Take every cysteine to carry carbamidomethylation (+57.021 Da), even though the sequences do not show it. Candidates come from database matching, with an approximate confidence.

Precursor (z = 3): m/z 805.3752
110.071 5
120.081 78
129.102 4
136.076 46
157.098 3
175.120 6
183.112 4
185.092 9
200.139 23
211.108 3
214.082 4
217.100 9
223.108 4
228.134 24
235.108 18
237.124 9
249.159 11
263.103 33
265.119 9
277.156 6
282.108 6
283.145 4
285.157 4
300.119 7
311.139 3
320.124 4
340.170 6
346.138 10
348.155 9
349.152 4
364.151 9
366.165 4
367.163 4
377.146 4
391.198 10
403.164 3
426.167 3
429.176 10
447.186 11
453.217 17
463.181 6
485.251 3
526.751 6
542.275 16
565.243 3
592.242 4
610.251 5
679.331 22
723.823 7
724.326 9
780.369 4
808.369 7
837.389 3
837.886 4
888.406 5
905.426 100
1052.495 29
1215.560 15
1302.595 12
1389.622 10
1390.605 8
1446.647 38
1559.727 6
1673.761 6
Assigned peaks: 175.120 is y1; 485.251 is y3; 542.275 is y4; 679.331 is y5; 340.170 is y5²⁺; 808.369 is y6; 905.426 is y7; 453.217 is y7²⁺; 1052.495 is y8; 526.751 is y8²⁺; 1215.560 is y9; 1302.595 is y10; 1389.622 is y11; 1446.647 is y12; 723.823 is y12²⁺; 1559.727 is y13; 780.369 is y13²⁺; 1673.761 is y14; 837.389 is y14²⁺; 263.103 is b2; 364.151 is b3; 888.406 is y7-NH3; 346.138 is b3-H2O; 447.186 is b4-H2O; 610.251 is b5-H2O; 724.326 is b6-NH3; 235.108 is a2; 200.139 is internal IN-CO; 228.134 is internal IN; 237.124 is internal TY-CO; 249.159 is internal YI-CO; 265.119 is internal TY; 277.156 is internal YI; 283.145 is internal YF-CO; 285.157 is internal NIG; 311.139 is internal YF; 348.155 is internal TTY-H2O; 366.165 is internal TTY; 391.198 is internal YIN; 110.071 is imm. H; 120.081 is imm. F; 136.076 is imm. Y; 837.886 is y14²⁺ iso1
Matches:
- FN[+0.9840]TTYINIGSSYFPEHGYFR | 0.98
Modifications: deamidation on N2; Elemental formula: C114H152N26O33; Monoisotopic mass: 2413.1015 Da; Error: +0.9 ppm; Share of listed intensity explained: 86%; Backbone bonds with an ion: 15 of 19; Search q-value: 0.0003; From protein: Multimerin-2 (MMRN2, Q9H8L6); Protein's organism: Homo sapiens; Measured neutral mass: 2413.104 Da; Stretches of unproven order: F1-N2, T4-I6, Y18-F19

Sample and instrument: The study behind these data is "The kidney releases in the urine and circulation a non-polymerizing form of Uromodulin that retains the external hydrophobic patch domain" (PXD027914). Origin (species): Homo sapiens. Sample details: material: urine; method: Orbitrap Exploris 480, FAIMS 3 compensation voltages, 180 min gradient. For digestion, trypsin was used. Precursors were fragmented using HCD.